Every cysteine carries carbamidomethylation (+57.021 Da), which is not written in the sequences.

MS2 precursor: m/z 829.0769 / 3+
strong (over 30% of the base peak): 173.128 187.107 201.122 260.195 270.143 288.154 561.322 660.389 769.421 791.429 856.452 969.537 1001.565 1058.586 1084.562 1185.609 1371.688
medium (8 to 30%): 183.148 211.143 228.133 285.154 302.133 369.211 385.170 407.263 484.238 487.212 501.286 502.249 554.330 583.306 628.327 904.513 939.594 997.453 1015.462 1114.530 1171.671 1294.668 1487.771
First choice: SVTVQDEGQAVWTDLSSQFFLK
Conf.: 98%
Could also be: n/a
PTMs: none | Elemental formula: C112H169N27O37 | Calculated monoisotopic mass: 2484.2173 Da | Precursor mass error: -3.4 ppm | Precursor neutral mass: 2484.209 Da | Order taken from the database: S1-V2, V4-A10, S17-Q18, L21-K22
Fragment ions:
m/z 173.128: internal VT-28
m/z 187.107: b2
m/z 201.122: internal VT
m/z 228.133: internal VQ
m/z 260.195: y2
m/z 270.143: b3-18
m/z 288.154: b3
m/z 369.211: b4-18
m/z 407.263: y3
m/z 554.330: y4
m/z 769.421: y6
m/z 856.452: y7
m/z 969.537: y8
m/z 997.453: b10-18
m/z 1015.462: b10
m/z 1084.562: y9
m/z 1114.530: b11
m/z 1185.609: y10
m/z 1371.688: y11

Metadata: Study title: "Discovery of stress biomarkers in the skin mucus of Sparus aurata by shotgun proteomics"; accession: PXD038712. The analysed material came from Sparus aurata. Sample conditions: material: skin mucus; treatment: hypoxia. Proteolysis was carried out with trypsin. These spectra were measured on Q Exactive.